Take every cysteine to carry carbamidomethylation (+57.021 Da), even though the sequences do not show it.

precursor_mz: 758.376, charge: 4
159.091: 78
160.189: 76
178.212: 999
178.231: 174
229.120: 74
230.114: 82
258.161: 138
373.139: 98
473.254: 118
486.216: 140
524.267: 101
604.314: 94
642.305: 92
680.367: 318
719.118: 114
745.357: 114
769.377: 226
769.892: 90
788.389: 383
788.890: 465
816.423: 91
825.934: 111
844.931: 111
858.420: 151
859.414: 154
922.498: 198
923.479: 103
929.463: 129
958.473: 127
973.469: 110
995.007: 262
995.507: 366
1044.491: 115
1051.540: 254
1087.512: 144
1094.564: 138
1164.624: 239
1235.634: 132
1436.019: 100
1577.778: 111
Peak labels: 680.367 y6; 922.498 y7; 1051.540 y8; 1164.624 y9; 473.254 b3; 1087.512 b9; 816.423 y14-H2O++
Top candidate: VMK[GG]GVDDLDFFIGDEAIEK[GG]PTYATK
Conf.: 30%
Close rivals: nothing close

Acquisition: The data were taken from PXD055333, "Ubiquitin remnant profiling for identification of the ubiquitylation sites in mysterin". Taxonomy: Homo sapiens. The digesting enzyme was trypsin. Fragmentation was carried out by HCD, with Orbitrap Fusion Lumos as the instrument.